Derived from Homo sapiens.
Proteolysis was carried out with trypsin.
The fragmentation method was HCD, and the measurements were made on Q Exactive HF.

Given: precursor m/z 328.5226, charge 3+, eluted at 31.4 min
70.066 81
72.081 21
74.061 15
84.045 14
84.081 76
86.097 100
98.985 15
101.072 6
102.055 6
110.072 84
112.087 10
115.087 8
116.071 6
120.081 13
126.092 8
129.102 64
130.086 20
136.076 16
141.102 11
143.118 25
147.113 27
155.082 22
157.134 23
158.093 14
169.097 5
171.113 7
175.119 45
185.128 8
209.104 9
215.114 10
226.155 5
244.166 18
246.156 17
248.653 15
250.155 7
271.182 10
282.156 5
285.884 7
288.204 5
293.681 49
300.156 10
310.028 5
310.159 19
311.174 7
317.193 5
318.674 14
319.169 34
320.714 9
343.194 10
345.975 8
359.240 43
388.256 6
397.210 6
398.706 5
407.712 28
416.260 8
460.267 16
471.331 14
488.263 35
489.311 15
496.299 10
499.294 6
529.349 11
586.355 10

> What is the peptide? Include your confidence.
RYPAHLAR
Posterior probability: 95%

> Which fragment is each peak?
70.07,imm(P)
86.10,imm(L/I)
110.07,imm(H)
112.09,imm(R-NH3)
136.08,imm(Y)
158.09,y1-NH3+
175.12,y1+
246.16,y2+
248.65,y4++
359.24,y3+
460.27,a4+
488.26,b4+
496.30,y4+

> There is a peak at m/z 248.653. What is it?
m/z 248.653 is labelled y4++, which refers to the last 4 residues (HLAR), charge 2+.

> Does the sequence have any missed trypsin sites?
The count is 1, after R1.

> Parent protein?
dCTP pyrophosphatase 1 (DCTPP1, Q9H773), residues 128 to 135.

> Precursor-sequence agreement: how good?
Since the calculated m/z is 328.5226, the error works out to -0.1 ppm.